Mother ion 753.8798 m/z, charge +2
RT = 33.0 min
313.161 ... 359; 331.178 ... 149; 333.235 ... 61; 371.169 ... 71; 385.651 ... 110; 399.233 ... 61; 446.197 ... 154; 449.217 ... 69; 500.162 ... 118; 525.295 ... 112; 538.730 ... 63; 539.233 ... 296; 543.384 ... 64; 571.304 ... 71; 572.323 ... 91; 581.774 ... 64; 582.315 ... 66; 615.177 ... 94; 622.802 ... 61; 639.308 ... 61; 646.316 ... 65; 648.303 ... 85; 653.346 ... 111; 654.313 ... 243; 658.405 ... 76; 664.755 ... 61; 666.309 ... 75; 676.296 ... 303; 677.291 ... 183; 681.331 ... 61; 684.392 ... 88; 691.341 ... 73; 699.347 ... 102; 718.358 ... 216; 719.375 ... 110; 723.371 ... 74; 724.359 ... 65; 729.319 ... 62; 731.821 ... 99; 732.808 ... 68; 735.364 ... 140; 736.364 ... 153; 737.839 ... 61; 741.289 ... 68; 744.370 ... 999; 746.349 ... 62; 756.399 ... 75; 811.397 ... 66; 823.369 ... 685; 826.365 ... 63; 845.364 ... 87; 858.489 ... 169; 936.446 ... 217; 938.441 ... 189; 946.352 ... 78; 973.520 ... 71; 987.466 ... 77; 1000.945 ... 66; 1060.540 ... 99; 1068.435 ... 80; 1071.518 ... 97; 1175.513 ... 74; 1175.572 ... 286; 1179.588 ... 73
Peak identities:
y4	539.233
b5	571.304
y10++	654.313
y5	676.296
b6	684.392
y11++	718.358
y6	823.369
y7	936.446
Assignment: AKEELIFHC(cam)GFR
How sure: 0.99
Monoisotopic mass: 1505.7449 Da | Error: +0.1 ppm | Explained intensity: 25% | Backbone bonds with an ion: 6 of 11 | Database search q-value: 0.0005 | Protein: Pre-rRNA-processing protein TSR1 homolog (TSR1, Q2NL82) | Organism: Homo sapiens | Measured neutral mass: 1505.745 Da

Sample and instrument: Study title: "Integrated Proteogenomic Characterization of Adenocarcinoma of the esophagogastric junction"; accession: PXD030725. Sampled organism(s): Homo sapiens. Experimental condition: material: esophagogastric junction tissue. Enzymatic digestion was performed using trypsin. Measured on autoflex.